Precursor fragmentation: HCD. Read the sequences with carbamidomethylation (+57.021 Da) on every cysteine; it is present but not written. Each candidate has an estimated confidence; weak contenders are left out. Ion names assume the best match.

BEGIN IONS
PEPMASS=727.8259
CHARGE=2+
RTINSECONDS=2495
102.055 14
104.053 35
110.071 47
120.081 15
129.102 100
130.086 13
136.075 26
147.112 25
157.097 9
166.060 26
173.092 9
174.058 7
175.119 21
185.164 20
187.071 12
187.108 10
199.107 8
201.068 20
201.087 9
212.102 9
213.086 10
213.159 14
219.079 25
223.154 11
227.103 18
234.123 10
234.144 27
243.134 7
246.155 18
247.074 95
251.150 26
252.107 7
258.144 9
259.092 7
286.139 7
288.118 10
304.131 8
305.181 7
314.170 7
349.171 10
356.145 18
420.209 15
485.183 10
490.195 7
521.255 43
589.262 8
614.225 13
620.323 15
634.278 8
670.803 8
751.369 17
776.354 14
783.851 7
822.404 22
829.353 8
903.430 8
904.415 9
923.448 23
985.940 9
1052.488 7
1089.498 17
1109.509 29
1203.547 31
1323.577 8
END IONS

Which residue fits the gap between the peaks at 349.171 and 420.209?
Gap 71.038: alanine (A), residue mass 71.037.

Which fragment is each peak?
  147.112 y1
  234.144 y2
  349.171 y3
  420.209 y4
  521.255 y5
  620.323 y6
  751.369 y7
  822.404 y8
  923.448 y9
  1052.488 y10
  1109.509 y11
  247.074 b2
  129.102 y1-18
  130.086 y1-17
  219.079 a2
  286.139 internal-VGE
  288.118 internal-GET
  304.131 internal-TAM
  102.055 E immonium
  104.053 M immonium

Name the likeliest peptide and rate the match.
#1 MDVGETAMVTADSK (confidence 99%)